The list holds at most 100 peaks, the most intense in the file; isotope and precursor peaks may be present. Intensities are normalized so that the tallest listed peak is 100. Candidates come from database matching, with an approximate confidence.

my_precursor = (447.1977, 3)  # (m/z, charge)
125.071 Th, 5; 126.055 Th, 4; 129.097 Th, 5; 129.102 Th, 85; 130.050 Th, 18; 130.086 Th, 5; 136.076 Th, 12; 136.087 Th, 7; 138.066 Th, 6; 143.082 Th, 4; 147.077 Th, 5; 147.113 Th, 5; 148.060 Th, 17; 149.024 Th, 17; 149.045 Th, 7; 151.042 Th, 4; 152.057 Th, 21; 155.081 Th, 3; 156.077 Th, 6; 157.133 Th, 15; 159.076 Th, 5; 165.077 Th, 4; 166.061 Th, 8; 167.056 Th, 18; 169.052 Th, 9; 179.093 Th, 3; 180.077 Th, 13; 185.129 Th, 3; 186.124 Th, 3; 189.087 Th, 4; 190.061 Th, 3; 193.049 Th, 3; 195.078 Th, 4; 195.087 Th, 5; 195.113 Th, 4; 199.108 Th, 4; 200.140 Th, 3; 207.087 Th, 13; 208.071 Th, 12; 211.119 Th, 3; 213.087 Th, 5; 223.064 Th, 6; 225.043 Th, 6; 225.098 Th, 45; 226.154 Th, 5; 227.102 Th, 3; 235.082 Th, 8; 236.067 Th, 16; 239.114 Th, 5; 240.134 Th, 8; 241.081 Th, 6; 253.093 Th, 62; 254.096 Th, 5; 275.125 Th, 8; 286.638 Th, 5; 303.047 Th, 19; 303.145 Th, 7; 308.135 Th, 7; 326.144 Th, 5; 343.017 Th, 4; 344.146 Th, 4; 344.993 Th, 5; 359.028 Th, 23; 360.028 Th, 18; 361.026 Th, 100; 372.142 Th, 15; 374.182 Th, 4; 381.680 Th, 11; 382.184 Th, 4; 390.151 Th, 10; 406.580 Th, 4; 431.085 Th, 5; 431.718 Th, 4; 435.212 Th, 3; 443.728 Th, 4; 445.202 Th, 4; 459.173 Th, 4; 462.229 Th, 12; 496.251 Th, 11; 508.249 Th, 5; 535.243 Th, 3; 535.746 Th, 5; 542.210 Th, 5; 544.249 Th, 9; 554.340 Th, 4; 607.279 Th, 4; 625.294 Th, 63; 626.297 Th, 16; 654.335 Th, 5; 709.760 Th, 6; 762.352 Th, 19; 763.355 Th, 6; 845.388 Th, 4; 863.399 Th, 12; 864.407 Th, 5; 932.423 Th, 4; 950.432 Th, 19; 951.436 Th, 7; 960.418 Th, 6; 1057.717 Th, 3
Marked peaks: y1 +E = 148.060, y4 +RAS = 462.229, y5 +Y = 625.294, y6 +H = 762.352, y6++ = 381.680, y7 +T = 863.399, y8 +S = 950.432, y9++ +H = 544.249, b2 +DH = 253.093, b3 +H = 390.151, y1-H2O = 130.050, y4-NH3 = 445.202, y5-H2O = 607.279, y7-H2O = 845.388, y8-H2O = 932.423, y9-H2O++ = 535.243, b2-H2O = 235.082, b3-H2O = 372.142, b4-H2O = 459.173, a2 = 225.098, HST-H2O internal = 308.135, HST internal = 326.144, Imm-Y = 136.076, b2 isotope = 254.096, y6++ isotope = 382.184, y5 isotope = 626.297, y6 isotope = 763.355, y7 isotope = 864.407, y8 isotope = 951.436
Interpretation: DHHSTHYRASE
Conf.: 99%
Modified residues: none; Chemical formula: C55H78N20O20; Monoisotopic mass: 1338.5701 Da; Error: +0.9 ppm; Intensity explained: 38%; Bond coverage: 7 of 10; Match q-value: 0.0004; Protein: Secretogranin-1 (CHGB, P05060); Protein positions: 326-336; Species: Homo sapiens

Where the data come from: The sample analysed here came from Homo sapiens. Recorded for this sample: material: organoid conditioned medium; treatment: forskolin; dose: 10 µM; time: 24 h secretion after 5 days differentiation; extract: 10 kDa filtrate, endogenous peptides. Proteins were proteolysed with trypsin. Instrument: Q Exactive HF, HCD.